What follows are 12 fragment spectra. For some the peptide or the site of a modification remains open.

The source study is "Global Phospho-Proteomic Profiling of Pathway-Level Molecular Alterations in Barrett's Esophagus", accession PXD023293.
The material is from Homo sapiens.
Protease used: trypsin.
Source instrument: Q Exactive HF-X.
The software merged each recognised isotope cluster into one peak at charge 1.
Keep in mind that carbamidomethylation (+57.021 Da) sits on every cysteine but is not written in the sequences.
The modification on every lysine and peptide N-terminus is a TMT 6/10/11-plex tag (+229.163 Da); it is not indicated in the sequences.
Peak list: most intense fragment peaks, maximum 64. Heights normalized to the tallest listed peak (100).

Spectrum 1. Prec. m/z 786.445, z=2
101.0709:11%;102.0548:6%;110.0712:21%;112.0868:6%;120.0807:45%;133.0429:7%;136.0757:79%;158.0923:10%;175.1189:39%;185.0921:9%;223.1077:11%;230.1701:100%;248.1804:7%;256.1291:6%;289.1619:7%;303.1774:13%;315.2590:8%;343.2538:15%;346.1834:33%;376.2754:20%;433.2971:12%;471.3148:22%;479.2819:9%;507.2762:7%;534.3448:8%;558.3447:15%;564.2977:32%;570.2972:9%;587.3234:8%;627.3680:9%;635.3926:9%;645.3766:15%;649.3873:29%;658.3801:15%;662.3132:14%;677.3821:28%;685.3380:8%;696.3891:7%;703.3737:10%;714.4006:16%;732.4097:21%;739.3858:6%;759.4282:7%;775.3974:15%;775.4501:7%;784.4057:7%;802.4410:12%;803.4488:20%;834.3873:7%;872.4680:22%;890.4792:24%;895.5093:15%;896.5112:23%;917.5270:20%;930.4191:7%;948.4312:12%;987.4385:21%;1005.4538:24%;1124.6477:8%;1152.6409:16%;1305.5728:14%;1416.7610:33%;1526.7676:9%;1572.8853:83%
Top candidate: GGYGLPYTTGK (95%)
PTMs: only the fixed ones | Intensity explained: 30% | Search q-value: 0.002 | Taxon: Homo sapiens
Explained peaks: immonium Y at 136.0757; whole tag at 230.1701; y1 at 376.2754; y2 at 433.2971; a3 at 479.2819; b3 at 507.2762; y3 at 534.3448; b4 at 564.2977; y4 at 635.3926; a5 at 649.3873; b5 at 677.3821; y6 at 895.5093

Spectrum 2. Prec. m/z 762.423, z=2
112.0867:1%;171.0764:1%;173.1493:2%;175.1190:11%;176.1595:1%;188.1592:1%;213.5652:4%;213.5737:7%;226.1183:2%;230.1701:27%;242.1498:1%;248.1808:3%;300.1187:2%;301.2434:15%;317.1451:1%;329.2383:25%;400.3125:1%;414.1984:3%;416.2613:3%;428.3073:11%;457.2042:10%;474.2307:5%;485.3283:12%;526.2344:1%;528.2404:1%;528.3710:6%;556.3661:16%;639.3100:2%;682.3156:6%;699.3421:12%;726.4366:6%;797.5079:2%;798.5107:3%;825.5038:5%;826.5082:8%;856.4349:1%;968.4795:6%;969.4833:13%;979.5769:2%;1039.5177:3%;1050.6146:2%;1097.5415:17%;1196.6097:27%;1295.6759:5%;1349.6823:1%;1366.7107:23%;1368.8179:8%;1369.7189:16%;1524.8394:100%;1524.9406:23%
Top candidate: VVGAP[+15.9949]GVPGAP[+15.9949]GER (75%)
Explained peaks: immonium R-NH3 at 112.0867; y1 at 175.1190; internal PGA at 226.1183; whole tag at 230.1701; internal P[+15.9949]GE at 300.1187; a1 at 301.2434; b1 at 329.2383; a2 at 400.3125; b2 at 428.3073; y4-NH3 at 457.2042; y4 at 474.2307; b3 at 485.3283; y5-NH3 at 528.2404; a4 at 528.3710; b4 at 556.3661; y7-NH3 at 682.3156; y7 at 699.3421; b6 at 726.4366; a7 at 797.5079; b7 at 825.5038; y10 at 968.4795; b9 at 979.5769; y11 at 1039.5177; b10 at 1050.6146

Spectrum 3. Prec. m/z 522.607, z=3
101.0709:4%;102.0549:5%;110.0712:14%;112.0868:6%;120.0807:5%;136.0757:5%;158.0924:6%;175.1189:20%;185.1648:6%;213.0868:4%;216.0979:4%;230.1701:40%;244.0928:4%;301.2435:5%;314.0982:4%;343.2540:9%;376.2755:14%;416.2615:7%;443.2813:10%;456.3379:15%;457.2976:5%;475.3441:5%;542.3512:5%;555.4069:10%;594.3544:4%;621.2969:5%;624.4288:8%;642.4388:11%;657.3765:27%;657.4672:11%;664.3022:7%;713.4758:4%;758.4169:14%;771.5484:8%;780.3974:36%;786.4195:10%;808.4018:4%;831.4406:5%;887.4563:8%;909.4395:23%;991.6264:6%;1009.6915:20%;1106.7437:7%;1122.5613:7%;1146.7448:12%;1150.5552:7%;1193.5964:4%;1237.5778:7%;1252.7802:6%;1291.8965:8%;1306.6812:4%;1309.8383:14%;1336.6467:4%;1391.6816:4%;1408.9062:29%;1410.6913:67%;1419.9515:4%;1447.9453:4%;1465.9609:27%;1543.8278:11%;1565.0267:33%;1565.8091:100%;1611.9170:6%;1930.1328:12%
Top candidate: VNVDEVGGEALGR and a sodium ion in place of a proton (+21.982 Da), position not fixed by the fragments (90%)
Taxon: Homo sapiens
Explained peaks: immonium E at 102.0549; immonium R-NH3 at 112.0868; y1-NH3 at 158.0924; y1 at 175.1189; whole tag at 230.1701; a1 at 301.2435; y4 at 416.2615; b2 at 443.2813; b3 at 542.3512; b4 at 657.3765; y8 at 758.4169; b5 at 808.4018; y9 at 909.4395; a9 at 1122.5613; b9 at 1150.5552; y12 at 1237.5778; p at 1565.8091

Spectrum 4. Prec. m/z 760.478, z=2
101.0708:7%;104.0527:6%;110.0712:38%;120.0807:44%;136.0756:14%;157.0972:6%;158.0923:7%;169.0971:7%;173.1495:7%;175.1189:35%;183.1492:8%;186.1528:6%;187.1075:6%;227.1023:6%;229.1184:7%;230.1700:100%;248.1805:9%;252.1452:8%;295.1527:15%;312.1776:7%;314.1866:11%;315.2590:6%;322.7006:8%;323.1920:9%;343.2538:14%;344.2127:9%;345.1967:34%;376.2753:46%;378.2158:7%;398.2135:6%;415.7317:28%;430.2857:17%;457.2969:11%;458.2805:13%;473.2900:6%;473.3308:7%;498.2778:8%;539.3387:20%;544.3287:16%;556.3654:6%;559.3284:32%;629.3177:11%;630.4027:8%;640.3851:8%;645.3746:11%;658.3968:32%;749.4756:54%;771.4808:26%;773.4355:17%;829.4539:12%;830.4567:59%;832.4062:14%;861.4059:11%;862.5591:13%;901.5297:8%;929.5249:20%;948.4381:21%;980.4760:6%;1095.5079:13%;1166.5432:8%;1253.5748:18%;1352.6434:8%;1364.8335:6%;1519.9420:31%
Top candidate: DITVLPIYK (99%)
PTMs: only the fixed ones | Intensity explained: 42% | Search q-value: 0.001 | Taxon: Homo sapiens
Explained peaks: immonium Y at 136.0756; whole tag at 230.1700; b1 at 345.1967; y1 at 376.2753; a2 at 430.2857; b2 at 458.2805; y2 at 539.3387; b3 at 559.3284; a4 at 630.4027; b4-H2O at 640.3851; b4 at 658.3968; y4 at 749.4756; b5 at 771.4808; y5 at 862.5591; p at 1519.9420

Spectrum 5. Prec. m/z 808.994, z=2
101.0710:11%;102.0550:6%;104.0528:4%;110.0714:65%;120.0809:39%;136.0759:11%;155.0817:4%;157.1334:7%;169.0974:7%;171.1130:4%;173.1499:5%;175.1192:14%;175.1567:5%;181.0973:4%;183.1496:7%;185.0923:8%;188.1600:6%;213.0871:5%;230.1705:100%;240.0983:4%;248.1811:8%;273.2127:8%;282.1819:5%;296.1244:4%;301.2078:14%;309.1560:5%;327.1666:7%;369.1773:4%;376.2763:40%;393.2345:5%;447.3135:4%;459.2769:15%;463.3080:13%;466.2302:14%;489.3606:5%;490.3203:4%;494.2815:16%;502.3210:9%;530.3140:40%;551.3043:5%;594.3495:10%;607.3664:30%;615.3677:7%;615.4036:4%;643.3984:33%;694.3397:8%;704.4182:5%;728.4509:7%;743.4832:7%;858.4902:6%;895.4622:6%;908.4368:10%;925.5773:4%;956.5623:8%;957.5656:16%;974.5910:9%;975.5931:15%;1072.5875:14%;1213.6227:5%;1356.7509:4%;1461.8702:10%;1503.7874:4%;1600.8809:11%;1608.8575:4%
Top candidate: AASALPALVMSK (99%)
PTMs: only the fixed ones | Intensity explained: 41% | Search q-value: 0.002 | Taxon: Homo sapiens
Explained peaks: immonium M at 104.0528; whole tag at 230.1705; a1 at 273.2127; internal ALP at 282.1819; b1 at 301.2078; y1 at 376.2763; b3 at 459.2769; y2 at 463.3080; a4 at 502.3210; b4 at 530.3140; y3 at 594.3495; a5 at 615.4036; b5 at 643.3984; y7-NH3 at 957.5656; y7 at 974.5910

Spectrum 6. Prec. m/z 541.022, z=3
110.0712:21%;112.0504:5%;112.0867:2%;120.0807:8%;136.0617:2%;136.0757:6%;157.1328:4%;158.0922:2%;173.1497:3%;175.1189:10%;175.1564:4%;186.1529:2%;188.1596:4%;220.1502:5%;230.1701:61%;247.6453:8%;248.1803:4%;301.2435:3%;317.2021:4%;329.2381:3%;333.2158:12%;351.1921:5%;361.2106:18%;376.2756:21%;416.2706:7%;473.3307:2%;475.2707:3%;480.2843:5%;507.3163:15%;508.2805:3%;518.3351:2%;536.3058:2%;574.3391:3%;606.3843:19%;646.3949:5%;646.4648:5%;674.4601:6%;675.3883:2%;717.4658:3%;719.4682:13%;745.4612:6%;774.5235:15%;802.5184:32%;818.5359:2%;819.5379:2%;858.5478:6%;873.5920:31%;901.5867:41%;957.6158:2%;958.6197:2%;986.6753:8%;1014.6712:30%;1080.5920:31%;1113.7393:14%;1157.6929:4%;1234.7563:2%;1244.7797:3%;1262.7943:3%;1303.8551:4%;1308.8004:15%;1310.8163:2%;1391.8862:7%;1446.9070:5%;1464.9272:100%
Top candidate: SKQVIVMK via the M+1 peak (99%)
PTMs: only the fixed ones | Intensity explained: 48% | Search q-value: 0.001 | Taxon: Homo sapiens
Explained peaks: whole tag at 230.1701; b1 at 317.2021; y1 at 376.2756; y2 at 507.3163; y3 at 606.3843; a2 at 646.4648; b2 at 674.4601; y4 at 719.4682; a3 at 774.5235; b3 at 802.5184; y5 at 818.5359; y5 iso1 at 819.5379; a4 at 873.5920; b4 at 901.5867; a5 at 986.6753; b5 at 1014.6712; b6 at 1113.7393; b7 at 1244.7797; y7 at 1303.8551

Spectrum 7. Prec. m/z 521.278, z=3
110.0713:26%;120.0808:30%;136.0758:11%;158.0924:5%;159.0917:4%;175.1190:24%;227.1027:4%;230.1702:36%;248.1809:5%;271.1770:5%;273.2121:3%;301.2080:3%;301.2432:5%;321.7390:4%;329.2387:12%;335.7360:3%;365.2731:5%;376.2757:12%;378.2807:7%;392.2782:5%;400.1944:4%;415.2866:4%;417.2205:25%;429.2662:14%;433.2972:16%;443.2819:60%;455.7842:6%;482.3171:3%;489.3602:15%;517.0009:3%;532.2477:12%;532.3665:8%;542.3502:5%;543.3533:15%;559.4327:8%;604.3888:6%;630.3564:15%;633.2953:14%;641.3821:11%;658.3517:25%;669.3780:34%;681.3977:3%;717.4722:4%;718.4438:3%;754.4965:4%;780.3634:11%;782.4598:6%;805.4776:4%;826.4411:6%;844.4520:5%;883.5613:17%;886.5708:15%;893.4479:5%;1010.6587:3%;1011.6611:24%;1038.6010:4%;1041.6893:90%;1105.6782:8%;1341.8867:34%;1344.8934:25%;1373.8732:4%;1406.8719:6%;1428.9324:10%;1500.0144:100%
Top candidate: VNPEIFTN[+0.9840]NQR (99%)
PTMs: deamidation on N8 | Intensity explained: 33% | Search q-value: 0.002 | Taxon: Homo sapiens
Explained peaks: immonium F at 120.0808; y1-NH3 at 158.0924; y1 at 175.1190; whole tag at 230.1702; a1 at 301.2432; b1 at 329.2387; y3-NH3 at 400.1944; a2 at 415.2866; y3 at 417.2205; b2 at 443.2819; y4 at 532.2477; y5 at 633.2953; a4 at 641.3821; b4 at 669.3780; y6 at 780.3634; b5 at 782.4598; y7 at 893.4479

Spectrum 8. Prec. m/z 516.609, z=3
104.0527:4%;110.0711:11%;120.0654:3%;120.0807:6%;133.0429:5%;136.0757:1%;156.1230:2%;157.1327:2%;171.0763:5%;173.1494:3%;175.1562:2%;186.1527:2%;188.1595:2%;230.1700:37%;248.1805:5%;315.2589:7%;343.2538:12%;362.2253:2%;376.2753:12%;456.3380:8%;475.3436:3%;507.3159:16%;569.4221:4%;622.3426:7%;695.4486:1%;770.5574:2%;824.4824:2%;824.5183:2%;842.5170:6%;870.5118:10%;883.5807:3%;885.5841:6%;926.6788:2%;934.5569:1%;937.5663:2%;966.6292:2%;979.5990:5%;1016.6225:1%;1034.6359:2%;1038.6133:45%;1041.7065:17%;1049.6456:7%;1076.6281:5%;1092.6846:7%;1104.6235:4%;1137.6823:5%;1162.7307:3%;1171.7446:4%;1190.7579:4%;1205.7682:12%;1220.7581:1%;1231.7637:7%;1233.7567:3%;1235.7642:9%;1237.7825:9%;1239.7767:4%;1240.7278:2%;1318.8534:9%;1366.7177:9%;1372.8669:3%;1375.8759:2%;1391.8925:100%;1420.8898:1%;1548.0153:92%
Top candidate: LVRPEVDVMCT (55%)
Explained peaks: immonium M at 104.0527; y1 at 120.0654; immonium C(cam) at 133.0429; whole tag at 230.1700; a1 at 315.2589; b1 at 343.2538; b5 at 824.5183; b7 at 1038.6133; b8 at 1137.6823

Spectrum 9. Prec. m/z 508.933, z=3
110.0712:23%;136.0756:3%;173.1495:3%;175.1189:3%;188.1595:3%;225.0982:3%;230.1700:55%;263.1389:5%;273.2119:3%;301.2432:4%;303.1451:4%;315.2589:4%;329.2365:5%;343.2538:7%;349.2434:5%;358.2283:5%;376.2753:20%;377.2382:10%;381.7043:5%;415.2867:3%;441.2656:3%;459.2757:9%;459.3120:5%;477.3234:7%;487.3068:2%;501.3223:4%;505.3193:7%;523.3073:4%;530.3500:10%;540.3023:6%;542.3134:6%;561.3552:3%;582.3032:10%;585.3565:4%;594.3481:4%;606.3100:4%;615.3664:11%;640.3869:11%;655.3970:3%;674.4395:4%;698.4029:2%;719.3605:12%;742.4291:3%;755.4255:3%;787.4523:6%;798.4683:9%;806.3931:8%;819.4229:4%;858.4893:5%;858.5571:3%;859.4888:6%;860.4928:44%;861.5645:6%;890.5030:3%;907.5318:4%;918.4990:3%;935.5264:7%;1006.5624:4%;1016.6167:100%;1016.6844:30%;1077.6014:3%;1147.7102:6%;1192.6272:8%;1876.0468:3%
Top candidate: QTM[+15.9949]LSHYRPF (90%)
PTMs: oxidation on M3 | Intensity explained: 26% | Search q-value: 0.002 | Taxon: Homo sapiens
Explained peaks: immonium H at 110.0712; immonium Y at 136.0756; whole tag at 230.1700; y2 at 263.1389; b1 at 358.2283; b2-H2O at 441.2656; b2 at 459.2757; b3-CH4SO at 542.3134; y4 at 582.3032; b3 at 606.3100; b4-CH4SO at 655.3970; y5 at 719.3605; b5-CH4SO at 742.4291; y6 at 806.3931

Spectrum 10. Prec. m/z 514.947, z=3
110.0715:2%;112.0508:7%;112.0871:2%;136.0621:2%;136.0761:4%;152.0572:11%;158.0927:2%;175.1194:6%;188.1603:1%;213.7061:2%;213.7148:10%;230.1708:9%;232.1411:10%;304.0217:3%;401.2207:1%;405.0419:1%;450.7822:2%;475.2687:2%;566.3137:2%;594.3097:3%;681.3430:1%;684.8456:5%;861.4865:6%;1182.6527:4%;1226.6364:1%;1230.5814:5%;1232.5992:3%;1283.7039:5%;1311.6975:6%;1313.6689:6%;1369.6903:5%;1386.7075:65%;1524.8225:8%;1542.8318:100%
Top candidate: SGGYSSGKQ[+0.9840]GR (90%)
PTMs: deamidation on Q9 | Intensity explained: 52% | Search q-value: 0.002 | Taxon: Homo sapiens
Explained peaks: immonium R-NH3 at 112.0871; immonium Y at 136.0761; y1-NH3 at 158.0927; y1 at 175.1194; whole tag at 230.1708; y2 at 232.1411; y7++ at 475.2687; a4 at 566.3137; b4 at 594.3097; b5 at 681.3430; b8 at 1182.6527; y10 at 1226.6364; a9 at 1283.7039; b9 at 1311.6975; p at 1542.8318

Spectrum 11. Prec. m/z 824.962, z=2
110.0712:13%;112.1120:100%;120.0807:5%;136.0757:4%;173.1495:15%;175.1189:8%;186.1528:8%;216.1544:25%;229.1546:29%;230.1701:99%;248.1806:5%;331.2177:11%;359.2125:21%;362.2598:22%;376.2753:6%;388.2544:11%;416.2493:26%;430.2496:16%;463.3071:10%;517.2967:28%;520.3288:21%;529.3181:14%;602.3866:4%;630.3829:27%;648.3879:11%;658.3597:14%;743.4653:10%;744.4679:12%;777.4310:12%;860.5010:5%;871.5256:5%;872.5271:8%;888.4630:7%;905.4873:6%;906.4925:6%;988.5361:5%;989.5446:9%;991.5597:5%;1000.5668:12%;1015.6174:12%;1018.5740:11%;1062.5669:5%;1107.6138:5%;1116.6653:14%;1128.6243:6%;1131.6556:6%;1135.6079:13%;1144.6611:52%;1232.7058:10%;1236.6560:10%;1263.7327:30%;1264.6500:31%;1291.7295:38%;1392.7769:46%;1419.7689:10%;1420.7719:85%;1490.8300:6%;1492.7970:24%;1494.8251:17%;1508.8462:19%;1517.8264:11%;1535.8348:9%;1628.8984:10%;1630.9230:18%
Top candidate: EAVEKEFEPL (99%)
PTMs: only the fixed ones | Intensity explained: 44% | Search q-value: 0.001
Explained peaks: immonium F at 120.0807; y2 at 229.1546; whole tag at 230.1701; a1 at 331.2177; b1 at 359.2125; b2 at 430.2496; b3 at 529.3181; b4 at 658.3597; y6 at 991.5597; b5 at 1015.6174; a6 at 1116.6653; b6 at 1144.6611; a7 at 1263.7327; b7 at 1291.7295; a8 at 1392.7769; b8 at 1420.7719; b9 at 1517.8264

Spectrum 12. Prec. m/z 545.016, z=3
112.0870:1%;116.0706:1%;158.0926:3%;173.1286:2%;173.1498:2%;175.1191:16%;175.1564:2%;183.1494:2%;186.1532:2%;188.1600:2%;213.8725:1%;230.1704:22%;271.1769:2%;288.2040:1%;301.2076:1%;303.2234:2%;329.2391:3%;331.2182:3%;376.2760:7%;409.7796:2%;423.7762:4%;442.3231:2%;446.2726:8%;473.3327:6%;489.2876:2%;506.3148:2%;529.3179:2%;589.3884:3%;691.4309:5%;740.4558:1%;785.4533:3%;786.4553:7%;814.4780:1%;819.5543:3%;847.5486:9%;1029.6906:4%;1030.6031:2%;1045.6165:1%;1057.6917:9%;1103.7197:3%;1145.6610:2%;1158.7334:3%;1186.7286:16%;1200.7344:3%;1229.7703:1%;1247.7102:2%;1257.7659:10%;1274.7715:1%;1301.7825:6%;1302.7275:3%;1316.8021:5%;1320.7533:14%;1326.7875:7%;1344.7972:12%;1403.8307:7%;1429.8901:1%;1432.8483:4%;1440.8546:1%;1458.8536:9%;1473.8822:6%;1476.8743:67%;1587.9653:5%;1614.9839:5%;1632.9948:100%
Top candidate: ALDTTKAPK via the M+1 peak (50%)
Explained peaks: whole tag at 230.1704; b1 at 301.2076; y1 at 376.2760; y2 at 473.3327; b3 at 529.3179; y6 at 1103.7197; y7-H2O at 1200.7344